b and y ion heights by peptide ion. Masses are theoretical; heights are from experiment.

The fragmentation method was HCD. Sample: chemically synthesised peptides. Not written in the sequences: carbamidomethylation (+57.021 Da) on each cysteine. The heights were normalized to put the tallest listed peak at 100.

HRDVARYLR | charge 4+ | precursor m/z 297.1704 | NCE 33
147.587[42] = b2^2+
175.119[100] = y1
205.101[77] = b3^2+
245.805[11] = b6^3+
254.635[23] = b4^2+
288.203[59] = y2
290.154[17] = b5^2+
294.167[8] = b2
304.187[7] = y4^2+
339.706[59] = y5^2+
350.205[30] = y8^3+
368.204[15] = b6^2+
389.240[51] = y6^2+
409.194[42] = b3
446.754[26] = y7^2+
451.266[46] = y3
506.278[3] = b8^2+
508.263[22] = b4
579.300[12] = b5

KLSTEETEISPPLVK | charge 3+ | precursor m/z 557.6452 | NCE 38
147.113[48] = y1
242.186[8] = b2
246.181[13] = y2
277.189[14] = y5^2+
456.318[39] = y4
553.371[100] = y5
559.309[20] = b5
640.403[67] = y6
688.351[24] = b6
753.487[16] = y7
789.399[13] = b7
918.441[33] = b8

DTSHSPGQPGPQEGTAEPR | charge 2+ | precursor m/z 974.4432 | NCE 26
272.172[33] = y2
441.173[34] = b4
528.205[100] = b5
630.321[9] = y6
754.360[18] = y15^2+
810.338[70] = b8
822.890[22] = y16^2+
866.406[8] = y17^2+
916.930[30] = y18^2+
1138.549[82] = y11
1323.629[9] = y13
1420.682[42] = y14

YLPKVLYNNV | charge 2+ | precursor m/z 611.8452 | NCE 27
118.086[3] = y1
232.129[13] = y2
277.155[49] = b2
346.172[5] = y3
374.207[1] = b3
473.771[47] = y8^2+
496.284[1] = b8^2+
502.302[1] = b4
509.235[6] = y4
530.313[2] = y9^2+
553.306[3] = b9^2+
601.371[18] = b5
622.320[3] = y5
714.455[12] = b6
721.388[2] = y6
849.483[3] = y7
877.518[7] = b7
946.536[100] = y8
991.561[12] = b8
1059.620[1] = y9
1105.604[5] = b9

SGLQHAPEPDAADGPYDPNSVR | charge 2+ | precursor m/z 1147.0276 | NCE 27
175.119[6] = y1
258.145[2] = b3
274.187[1] = y2
386.203[2] = b4
523.262[22] = b5
572.315[100] = y5
594.299[91] = b6
687.342[2] = y6
820.395[16] = b8
850.382[1] = y16^2+
885.900[3] = y17^2+
947.458[2] = y8
954.430[14] = y18^2+
1004.480[43] = y9
1010.438[3] = b20^2+
1018.459[2] = y19^2+
1032.474[10] = b10
1075.001[3] = y20^2+
1103.512[3] = b11
1119.506[3] = y10
1174.549[3] = b12
1190.544[1] = y11
1261.581[10] = y12
1289.576[26] = b13
1473.661[12] = y14
1606.713[1] = b16
1699.756[40] = y16
1721.740[22] = b17
1770.793[8] = y17
1907.852[1] = y18

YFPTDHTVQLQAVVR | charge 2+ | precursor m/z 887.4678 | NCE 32
175.119[13] = y1
274.187[3] = y2
311.139[6] = b2
444.293[5] = y4
572.352[7] = y5
575.838[14] = y10^2+
633.352[7] = y11^2+
683.875[6] = y12^2+
685.436[10] = y6
732.402[100] = y13^2+
761.325[3] = b6
805.936[11] = y14^2+
813.494[20] = y7
862.373[2] = b7
912.562[27] = y8
961.441[2] = b8
1013.610[31] = y9
1150.669[19] = y10
1265.696[11] = y11
1366.744[8] = y12
1463.797[23] = y13

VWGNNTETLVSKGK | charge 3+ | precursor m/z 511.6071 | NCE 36
147.113[13] = y1
204.134[49] = y2
286.155[28] = b2
316.211[2] = y6^2+
332.229[37] = y3
343.176[2] = b3
419.261[100] = y4
457.219[5] = b4
518.330[84] = y5
538.801[5] = y10^2+
571.262[8] = b5
595.822[5] = y11^2+
624.333[12] = y12^2+
631.414[41] = y6
672.310[5] = b6
717.373[7] = y13^2+
732.461[73] = y7
861.504[36] = y8
962.552[19] = y9
1076.595[8] = y10
1247.659[6] = y12

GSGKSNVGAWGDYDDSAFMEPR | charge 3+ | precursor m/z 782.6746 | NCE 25
145.061[4] = b2
175.119[11] = y1
272.172[76] = y2
330.177[6] = b4
340.165[7] = y5^2+
379.693[4] = b9^2+
401.214[34] = y3
472.733[10] = b10^2+
501.244[14] = b11^2+
531.252[8] = b6
532.255[58] = y4
558.757[15] = b12^2+
615.758[8] = y10^2+
630.321[34] = b7
640.289[6] = b13^2+
679.323[81] = y5
687.342[15] = b8
750.360[56] = y6
755.316[12] = b15^2+
758.379[100] = b9
794.822[40] = y13^2+
837.392[52] = y7
908.386[11] = y16^2+
944.458[21] = b10
952.419[50] = y8
1067.446[60] = y9
1116.507[23] = b12
1230.510[19] = y10
1345.536[14] = y11
1402.558[36] = y12

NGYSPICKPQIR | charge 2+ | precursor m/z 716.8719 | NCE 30
172.072[11] = b2
175.119[11] = y1
335.135[41] = b3
422.167[18] = b4
506.292[75] = y8^2+
513.314[33] = y4
549.808[60] = y9^2+
631.340[21] = y10^2+
641.409[9] = y5
659.850[17] = y11^2+
801.440[30] = y6
914.524[7] = y7
1011.577[100] = y8
1098.609[68] = y9

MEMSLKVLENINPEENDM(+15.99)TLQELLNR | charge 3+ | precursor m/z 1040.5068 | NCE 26
175.119[31] = y1
261.090[34] = b2
289.162[66] = y2
392.131[7] = b3
402.246[64] = y3
479.163[8] = b4
515.330[49] = y4
588.294[13] = b10^2+
592.247[8] = b5
644.373[50] = y5
720.342[7] = b6
772.431[58] = y6
819.410[29] = b7
859.407[100] = y14^2+
885.515[36] = y7
932.494[26] = b8
986.563[29] = y8
1061.537[21] = b9
1133.598[10] = y9
1175.580[31] = b10
1248.625[17] = y10
1288.664[32] = b11
1362.668[22] = y11
1364.695[13] = y23^2+
1402.707[49] = b12
1491.711[14] = y12
1717.806[10] = y14

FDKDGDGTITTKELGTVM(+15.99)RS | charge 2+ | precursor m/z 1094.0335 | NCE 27
506.225[45] = b4
666.324[30] = y6
678.273[100] = b6
755.401[18] = y14^2+
779.408[18] = y7
841.425[61] = y16^2+
908.451[26] = y8
962.986[79] = y18^2+
1020.499[15] = y19^2+
1041.512[24] = b19^2+
1137.593[18] = y10
1238.641[37] = y11
1351.725[18] = y12
1509.794[40] = y14

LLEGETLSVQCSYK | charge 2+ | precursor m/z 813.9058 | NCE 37
147.113[19] = y1
227.175[78] = b2
310.176[23] = y2
356.218[6] = b3
397.208[35] = y3
542.282[2] = b5
557.239[88] = y4
643.330[2] = b6
685.297[61] = y5
784.366[37] = y6
871.398[100] = y7
984.482[36] = y8
1085.530[35] = y9
1214.572[7] = y10
1271.594[24] = y11
1400.636[14] = y12
1513.720[2] = y13